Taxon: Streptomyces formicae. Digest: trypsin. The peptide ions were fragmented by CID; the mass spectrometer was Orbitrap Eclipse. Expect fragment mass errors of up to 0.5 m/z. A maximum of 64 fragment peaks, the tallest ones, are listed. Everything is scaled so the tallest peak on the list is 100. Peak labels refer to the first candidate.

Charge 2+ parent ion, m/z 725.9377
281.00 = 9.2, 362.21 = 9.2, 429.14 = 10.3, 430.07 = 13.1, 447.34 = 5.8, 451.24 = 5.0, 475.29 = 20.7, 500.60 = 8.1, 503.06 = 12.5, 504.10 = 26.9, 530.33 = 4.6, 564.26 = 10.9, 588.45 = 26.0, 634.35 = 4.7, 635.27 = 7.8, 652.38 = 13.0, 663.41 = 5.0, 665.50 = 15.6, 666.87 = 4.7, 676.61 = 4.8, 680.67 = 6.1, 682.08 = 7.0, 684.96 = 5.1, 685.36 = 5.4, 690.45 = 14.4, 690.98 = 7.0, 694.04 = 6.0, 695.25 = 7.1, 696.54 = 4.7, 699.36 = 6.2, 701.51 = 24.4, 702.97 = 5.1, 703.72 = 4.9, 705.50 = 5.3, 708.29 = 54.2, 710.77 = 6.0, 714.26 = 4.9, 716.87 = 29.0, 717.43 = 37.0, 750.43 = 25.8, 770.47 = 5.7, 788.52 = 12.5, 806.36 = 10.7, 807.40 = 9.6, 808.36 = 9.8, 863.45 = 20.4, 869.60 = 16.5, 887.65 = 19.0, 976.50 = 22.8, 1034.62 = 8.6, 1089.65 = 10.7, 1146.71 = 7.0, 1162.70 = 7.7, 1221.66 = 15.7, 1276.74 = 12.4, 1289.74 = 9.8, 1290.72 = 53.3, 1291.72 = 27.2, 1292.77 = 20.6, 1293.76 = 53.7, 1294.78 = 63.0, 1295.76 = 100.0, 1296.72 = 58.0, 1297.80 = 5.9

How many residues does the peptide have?
Its length is 10 residues.

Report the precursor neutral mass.
1449.861 Da, calculated as (m/z − 1.00728) × 2.

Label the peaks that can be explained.
b(1)	362.21
a(2)	447.34
b(2)	475.29
y(4)	564.26
b(3)	588.45
y(5)	663.41
b(4)	701.51
prec-18^2+	717.43
y(6)	750.43
b(5)-18	770.47
b(5)	788.52
y(7)	863.45
b(6)-18	869.60
b(6)	887.65
y(8)	976.50
b(7)	1034.62
y(9)	1089.65
b(8)	1162.70
b(9)	1276.74

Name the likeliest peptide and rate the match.
(+304.21)-GLLLSVFQNR, probability 99%

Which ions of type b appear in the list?
b1, b2, b3, b4, b5, b6, b7, b8 and b9.

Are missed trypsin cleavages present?
No missed sites.

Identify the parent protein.
Myo-inositol 2-dehydrogenase (KY5_3005, A0A291Q973), residues 131 to 140.